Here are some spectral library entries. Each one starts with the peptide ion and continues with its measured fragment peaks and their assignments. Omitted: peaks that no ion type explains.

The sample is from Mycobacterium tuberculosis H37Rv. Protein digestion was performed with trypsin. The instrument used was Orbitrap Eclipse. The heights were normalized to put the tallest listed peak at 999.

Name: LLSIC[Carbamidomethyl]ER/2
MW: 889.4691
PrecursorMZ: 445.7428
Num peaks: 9
133.043 18 immonium C(cam)
175.119 112 y1
199.181 361 a2
227.176 76 b2
464.192 130 y3
577.276 95 y4
664.308 999 y5
759.383 42 y6-H2O
777.399 281 y6
Confidence: 99%